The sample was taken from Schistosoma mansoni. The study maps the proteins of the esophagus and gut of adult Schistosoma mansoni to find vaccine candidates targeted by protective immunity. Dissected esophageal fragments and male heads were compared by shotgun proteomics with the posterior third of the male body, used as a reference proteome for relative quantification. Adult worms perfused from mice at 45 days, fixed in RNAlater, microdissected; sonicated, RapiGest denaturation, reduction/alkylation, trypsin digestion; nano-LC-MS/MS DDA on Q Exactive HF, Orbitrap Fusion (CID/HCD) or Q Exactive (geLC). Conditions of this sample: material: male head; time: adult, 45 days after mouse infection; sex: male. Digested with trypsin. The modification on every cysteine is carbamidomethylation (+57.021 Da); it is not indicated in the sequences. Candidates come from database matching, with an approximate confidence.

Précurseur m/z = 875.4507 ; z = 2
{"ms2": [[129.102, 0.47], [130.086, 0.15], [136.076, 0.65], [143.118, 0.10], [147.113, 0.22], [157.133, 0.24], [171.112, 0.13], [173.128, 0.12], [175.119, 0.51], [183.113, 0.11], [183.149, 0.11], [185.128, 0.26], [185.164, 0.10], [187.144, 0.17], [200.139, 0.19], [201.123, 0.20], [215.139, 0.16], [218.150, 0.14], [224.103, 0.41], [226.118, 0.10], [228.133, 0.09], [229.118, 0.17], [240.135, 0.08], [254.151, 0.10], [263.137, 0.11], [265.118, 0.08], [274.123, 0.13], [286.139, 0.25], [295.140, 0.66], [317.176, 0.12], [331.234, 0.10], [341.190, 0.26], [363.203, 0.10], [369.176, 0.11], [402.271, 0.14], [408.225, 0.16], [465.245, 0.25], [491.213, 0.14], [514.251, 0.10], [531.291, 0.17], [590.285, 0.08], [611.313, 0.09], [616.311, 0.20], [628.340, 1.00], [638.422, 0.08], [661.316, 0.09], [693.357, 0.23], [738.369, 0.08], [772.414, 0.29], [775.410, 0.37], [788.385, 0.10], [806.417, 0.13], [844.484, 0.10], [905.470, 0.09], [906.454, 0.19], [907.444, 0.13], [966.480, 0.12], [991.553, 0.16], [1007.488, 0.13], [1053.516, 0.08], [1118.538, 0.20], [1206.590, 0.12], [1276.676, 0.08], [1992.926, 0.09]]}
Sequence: LASSDGEVFDIDVAIAK 99%
Formula: C77H124N18O28
Precursor mass error: +2.1 ppm
Matched intensity: 21%
Protein: S-phase kinase-associated protein 1 (G4VGF4)
Position in protein: 6-22
Protein's organism: Schistosoma mansoni
Precursor neutral mass: 1748.887 Da
Order not fixed by the main ion series: L1-A2, S3-D5, G6-V8, D10-V13
Peak identities: 129.102: y1-18 | 185.128: b2 | 157.133: a2 | 147.113: y1 | 201.123: y2-17 | 200.139: y2-18 | 991.553: y9 | 130.086: y1-17 | 402.271: y4 | 218.150: y2 | 331.234: y3 | 254.151: b3-18 | 844.484: y8 | 1276.676: y12